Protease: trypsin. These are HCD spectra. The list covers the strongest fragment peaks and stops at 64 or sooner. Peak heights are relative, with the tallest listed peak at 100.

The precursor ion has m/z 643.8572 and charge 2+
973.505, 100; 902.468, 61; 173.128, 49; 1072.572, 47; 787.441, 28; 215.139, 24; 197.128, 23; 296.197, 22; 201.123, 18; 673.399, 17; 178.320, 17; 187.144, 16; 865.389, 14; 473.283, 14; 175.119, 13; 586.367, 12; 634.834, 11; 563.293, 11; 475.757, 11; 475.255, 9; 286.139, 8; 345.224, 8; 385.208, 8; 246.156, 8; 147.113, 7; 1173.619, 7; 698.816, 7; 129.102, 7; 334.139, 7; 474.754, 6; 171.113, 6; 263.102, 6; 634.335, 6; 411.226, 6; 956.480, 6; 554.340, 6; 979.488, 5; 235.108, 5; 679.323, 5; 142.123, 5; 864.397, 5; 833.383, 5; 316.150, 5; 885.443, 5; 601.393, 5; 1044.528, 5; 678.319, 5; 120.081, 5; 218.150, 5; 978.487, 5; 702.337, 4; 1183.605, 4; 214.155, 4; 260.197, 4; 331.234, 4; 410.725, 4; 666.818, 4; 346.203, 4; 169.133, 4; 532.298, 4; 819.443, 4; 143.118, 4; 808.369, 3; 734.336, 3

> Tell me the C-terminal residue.
Arginine [R].

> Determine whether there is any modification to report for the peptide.
No, none to report.

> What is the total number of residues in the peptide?
12 residues long.

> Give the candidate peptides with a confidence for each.
LTVADNSLQVAR, probability 99%

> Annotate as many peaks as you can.
internal VA-CO at 143.118, internal VA at 171.113, internal TV-CO at 173.128, y1 at 175.119, a2 at 187.144, b2-H2O at 197.128, internal TV at 201.123, b2 at 215.139, y2 at 246.156, internal VAD at 286.139, b3-H2O at 296.197, y3 at 345.224, y4 at 473.283, y5 at 586.367, y6 at 673.399, y7 at 787.441, y8-NH3 at 885.443, y8 at 902.468, y9-NH3 at 956.480, y9 at 973.505, y10 at 1072.572, y11 at 1173.619